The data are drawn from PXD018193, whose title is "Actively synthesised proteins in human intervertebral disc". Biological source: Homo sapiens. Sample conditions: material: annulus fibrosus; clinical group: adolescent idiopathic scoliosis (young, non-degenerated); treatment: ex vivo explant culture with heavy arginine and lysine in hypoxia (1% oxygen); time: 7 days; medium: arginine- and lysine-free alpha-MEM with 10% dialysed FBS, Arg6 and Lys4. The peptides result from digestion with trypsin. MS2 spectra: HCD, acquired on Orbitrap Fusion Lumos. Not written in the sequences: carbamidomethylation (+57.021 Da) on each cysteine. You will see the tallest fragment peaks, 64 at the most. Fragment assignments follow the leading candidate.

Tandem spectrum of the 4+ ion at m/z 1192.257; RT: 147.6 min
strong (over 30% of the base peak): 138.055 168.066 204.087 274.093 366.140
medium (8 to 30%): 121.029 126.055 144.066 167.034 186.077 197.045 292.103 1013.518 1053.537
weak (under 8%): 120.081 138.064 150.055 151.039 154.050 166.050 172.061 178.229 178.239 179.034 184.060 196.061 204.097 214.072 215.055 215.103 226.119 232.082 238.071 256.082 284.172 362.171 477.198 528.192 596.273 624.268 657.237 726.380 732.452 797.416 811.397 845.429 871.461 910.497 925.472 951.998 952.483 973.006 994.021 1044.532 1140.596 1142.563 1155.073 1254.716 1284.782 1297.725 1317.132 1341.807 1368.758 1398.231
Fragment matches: 284.17 -> y(2)+, 726.38 -> y(6)+, 797.42 -> y(7)+, 910.50 -> y(8)+, 1140.60 -> y(10)+, 138.06 -> ox HexNAc fragment, 144.07 -> ox HexNAc fragment, 168.07 -> ox HexNAc-2H2O, 186.08 -> ox HexNAc-H2O, 204.09 -> ox HexNAc, 274.09 -> ox NeuAc-H2O, 292.10 -> ox NeuAc, 366.14 -> ox HexHexNAc, 528.19 -> ox Hex2HexNAc, 657.24 -> ox HexHexNAcNeuAc, 871.46 -> Y0++, 973.01 -> Y1++, 120.08 -> imm. F
Assignment: GLGFNLTELAEAEIHK plus an N-glycan near 3024 Da; its composition is open
Estimated probability: 90%
Measured neutral mass: 4764.999 Da